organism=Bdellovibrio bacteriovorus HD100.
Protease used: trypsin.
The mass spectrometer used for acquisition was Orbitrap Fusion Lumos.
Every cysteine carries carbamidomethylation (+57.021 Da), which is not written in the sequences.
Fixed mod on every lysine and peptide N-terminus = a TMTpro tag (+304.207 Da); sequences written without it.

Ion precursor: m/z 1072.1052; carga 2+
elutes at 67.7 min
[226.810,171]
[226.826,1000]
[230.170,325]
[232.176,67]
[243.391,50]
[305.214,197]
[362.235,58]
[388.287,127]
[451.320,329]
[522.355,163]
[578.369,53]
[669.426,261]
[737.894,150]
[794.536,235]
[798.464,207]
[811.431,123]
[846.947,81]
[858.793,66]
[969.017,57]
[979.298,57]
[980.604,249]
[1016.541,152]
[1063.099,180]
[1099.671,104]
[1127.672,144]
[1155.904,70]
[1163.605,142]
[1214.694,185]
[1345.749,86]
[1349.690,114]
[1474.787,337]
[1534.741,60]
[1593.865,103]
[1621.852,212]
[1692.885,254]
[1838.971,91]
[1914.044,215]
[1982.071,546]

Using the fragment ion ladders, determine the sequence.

The neutral mass is 2142.196 Da for the 2+ precursor at m/z 1072.1052.

With water plus a proton (19.018) as the starting point, the y ladder from the C-terminus reads:
y1 451.320: +432.302 = K(+304.21)
y2 522.355: +71.035 = A
y3 669.426: +147.071 = F
y4 798.464: +129.038 = E
y6 1016.541: +218.077 = tentatively A + M(+15.99), or M + S, order unknown
y7 1163.605: +147.064 = F
Between the last y ion and the whole peptide (MH+): 979.60 = a gap that this step does not resolve

b series | from N-terminus | start H+ (1.007):
b1 362.235: +361.228 = G with the terminal +304.21
b2 794.536: +432.301 = K(+304.21)
b 980.604: +186.068 = tentatively W, or A + D, or E + G, order unknown
b 1127.672: +147.068 = F
b 1214.694: +87.022 = S
b 1345.749: +131.055 = M
b 1474.787: +129.038 = E
b 1621.852: +147.065 = F
b 1692.885: +71.033 = A
Gap between the last b ion and the whole peptide (MH+, less water): 432.31 = K(+304.21)

Together the steps give GK<186.068>FSMEFAK, with each open stretch written as its mass.

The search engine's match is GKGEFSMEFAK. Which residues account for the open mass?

Gap 186.068 -> GE (186.064)
Whole peptide: calculated 2142.196 Da, measured 2142.196.

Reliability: almost certain
Marked peaks: whole tag (305.214); b1 (362.235); y1 (451.320); y2 (522.355); y3 (669.426); b8 2+ (737.894); b2 (794.536); y4 (798.464); b9 2+ (811.431); b10 2+ (846.947); b4 (980.604); y6 (1016.541); precursor-H2O 2+ (1063.099); a5 (1099.671); b5 (1127.672); y7 (1163.605); b6 (1214.694); b7 (1345.749); y9 (1349.690); b8 (1474.787); a9 (1593.865); b9 (1621.852); b10 (1692.885)